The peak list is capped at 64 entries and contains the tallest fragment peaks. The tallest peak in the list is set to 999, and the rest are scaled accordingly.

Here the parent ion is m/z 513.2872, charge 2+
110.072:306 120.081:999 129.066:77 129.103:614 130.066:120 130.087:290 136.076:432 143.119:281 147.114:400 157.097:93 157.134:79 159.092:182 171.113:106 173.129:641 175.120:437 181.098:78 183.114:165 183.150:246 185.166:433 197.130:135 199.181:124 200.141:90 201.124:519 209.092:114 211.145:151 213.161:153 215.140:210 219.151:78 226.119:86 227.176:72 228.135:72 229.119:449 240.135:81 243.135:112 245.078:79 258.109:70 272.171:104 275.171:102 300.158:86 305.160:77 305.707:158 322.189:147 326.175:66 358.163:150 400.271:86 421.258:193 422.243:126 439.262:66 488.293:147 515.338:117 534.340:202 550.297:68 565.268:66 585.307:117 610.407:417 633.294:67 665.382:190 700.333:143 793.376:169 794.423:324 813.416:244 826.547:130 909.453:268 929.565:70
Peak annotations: {"y1 +K": 147.114, "y3 +GA": 275.171, "y4 +F": 422.243, "y5 +Y": 585.307, "y6 +D": 700.333, "y7 +L": 813.416, "b2 +VL": 213.161, "y1-18": 129.103, "y1-17": 130.087, "y2-18": 200.141, "y2-17": 201.124, "a2": 185.166, "imm. F": 120.081, "imm. Y": 136.076}
Best match: VLLDYFGAK 0.99
Mods: none; Calculated monoisotopic mass: 1024.5593 Da; Mass error: +0.5 ppm; Share of listed intensity explained: 37%; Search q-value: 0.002

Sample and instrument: The peptides come from proteins digested with trypsin. Ion dissociation was performed by HCD.